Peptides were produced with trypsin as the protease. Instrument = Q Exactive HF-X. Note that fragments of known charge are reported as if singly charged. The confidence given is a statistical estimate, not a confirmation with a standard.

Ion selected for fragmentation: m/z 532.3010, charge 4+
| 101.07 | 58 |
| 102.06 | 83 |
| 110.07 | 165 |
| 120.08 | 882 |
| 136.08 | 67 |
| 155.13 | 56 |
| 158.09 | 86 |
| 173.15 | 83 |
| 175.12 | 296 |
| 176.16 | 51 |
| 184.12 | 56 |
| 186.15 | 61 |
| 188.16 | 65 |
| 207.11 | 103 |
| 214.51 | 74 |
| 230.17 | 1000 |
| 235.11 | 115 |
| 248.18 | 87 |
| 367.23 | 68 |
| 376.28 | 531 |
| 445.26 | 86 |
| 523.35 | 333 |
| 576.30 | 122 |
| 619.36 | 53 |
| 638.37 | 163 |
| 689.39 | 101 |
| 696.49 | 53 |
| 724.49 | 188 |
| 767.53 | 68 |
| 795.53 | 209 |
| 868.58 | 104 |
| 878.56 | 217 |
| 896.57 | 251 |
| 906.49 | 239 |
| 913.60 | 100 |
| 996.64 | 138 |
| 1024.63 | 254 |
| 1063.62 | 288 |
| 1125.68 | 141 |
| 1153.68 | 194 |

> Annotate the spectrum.
Imm-Q 101.07, Imm-E 102.06, Imm-H 110.07, Imm-F 120.08, b1++ 184.12, internal SF-CO 207.11, intact tag 230.17, internal SF 235.11, b1 367.23, y1 376.28, y2 523.35, y3 638.37, a2 696.49, b2 724.49, a3 767.53, b3 795.53, a4 868.58, b4-H2O 878.56, b4 896.57, a5 996.64, b5 1024.63, a6 1125.68, b6 1153.68

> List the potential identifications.
- (+229.16)-HK(+229.16)ATQETSFDFK(+229.16)	almost certain, 99%

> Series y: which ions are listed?
y1, y2 and y3.

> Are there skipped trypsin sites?
1 missed: after K2.

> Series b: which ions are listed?
b1, b2, b3, b4, b5 and b6.

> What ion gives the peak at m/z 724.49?
The m/z 724.49 peak is b2, meaning the first 2 residues (HK), charge 1+.